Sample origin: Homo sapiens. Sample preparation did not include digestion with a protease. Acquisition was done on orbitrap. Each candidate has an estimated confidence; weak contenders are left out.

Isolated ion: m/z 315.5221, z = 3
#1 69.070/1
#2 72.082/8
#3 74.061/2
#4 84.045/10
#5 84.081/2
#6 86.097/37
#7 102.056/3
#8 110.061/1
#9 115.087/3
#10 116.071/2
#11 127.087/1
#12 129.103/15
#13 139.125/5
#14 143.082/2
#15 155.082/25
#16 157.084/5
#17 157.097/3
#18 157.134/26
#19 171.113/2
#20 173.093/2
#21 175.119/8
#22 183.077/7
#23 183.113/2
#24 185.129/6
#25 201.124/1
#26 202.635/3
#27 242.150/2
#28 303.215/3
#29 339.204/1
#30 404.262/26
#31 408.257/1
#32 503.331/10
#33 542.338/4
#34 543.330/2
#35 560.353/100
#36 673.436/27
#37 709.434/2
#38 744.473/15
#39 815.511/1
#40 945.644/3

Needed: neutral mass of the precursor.
From (m/z − 1.00728) × 3 we get 943.544 Da.

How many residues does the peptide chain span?
The peptide is 9 residues long.

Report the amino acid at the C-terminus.
Arginine (R).

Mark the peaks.
560.353 -> y5 | 86.097 -> Imm-L/I | 673.436 -> y6 | 157.134 -> int. AI-CO | 404.262 -> y3 | 129.103 -> int. GV-CO | 744.473 -> y7 | 84.045 -> Imm-E-H2O | 503.331 -> y4 | 72.082 -> Imm-V | 175.119 -> y1 | 183.077 -> b2-H2O | 185.129 -> int. AI | 542.338 -> y5-H2O | 157.097 -> int. GV | 115.087 -> int. AA-CO | 303.215 -> y2 | 102.056 -> a1 | 202.635 -> y3²⁺ | 173.093 -> a2 | 84.081 -> Imm-K-NH3 | 183.113 -> int. VT-H2O | 74.061 -> Imm-T | 242.150 -> int. AIG | 171.113 -> int. IG | 143.082 -> int. AA | 543.330 -> y5-NH3 | 815.511 -> y8 | 201.124 -> int. VT | 408.257 -> y8²⁺

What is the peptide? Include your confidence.
EAAIGVTKR (0.99)

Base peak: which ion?
m/z 560.353 corresponds to y5, i.e. the last 5 residues (GVTKR), charge 1+.

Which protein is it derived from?
Syntaxin-16 (STX16, O14662), residues 65 to 73.